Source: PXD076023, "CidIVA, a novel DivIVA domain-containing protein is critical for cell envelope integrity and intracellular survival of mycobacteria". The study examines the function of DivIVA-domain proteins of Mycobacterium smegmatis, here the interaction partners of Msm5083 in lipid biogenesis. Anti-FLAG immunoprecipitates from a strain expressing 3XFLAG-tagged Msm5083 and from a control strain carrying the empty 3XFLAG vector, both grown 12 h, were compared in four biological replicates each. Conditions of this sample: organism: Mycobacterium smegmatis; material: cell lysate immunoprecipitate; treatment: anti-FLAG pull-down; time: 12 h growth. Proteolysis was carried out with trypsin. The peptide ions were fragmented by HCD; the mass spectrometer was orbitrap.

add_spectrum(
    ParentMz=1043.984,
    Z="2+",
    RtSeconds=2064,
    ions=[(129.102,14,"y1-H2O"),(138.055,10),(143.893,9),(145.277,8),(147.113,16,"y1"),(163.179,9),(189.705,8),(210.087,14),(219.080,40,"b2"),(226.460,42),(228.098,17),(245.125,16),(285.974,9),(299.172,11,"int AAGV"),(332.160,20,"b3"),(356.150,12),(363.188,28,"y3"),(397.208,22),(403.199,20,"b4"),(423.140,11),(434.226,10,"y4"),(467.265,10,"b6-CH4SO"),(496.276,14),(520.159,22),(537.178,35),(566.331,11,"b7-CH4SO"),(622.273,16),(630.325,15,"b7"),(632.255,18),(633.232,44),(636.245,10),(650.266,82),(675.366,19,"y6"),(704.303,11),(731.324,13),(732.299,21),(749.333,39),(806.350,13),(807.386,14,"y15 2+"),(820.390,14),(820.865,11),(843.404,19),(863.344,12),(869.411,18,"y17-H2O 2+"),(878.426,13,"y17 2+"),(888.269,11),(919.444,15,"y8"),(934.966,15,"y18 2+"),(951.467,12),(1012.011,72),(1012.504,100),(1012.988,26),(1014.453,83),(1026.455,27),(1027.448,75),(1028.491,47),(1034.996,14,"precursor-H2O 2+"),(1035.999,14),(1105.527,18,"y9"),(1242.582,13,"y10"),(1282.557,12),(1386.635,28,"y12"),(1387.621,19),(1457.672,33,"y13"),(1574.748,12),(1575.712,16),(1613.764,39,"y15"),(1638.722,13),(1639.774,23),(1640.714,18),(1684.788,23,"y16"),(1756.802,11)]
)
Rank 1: AM[Oxidation]IAAGVAGSHWEDQLASEK
Match confidence: fairly high
Also possible: nothing close
Elemental formula: C89H139N25O31S; Monoisotopic mass: 2085.9790 Da; Bonds covered: 13 of 19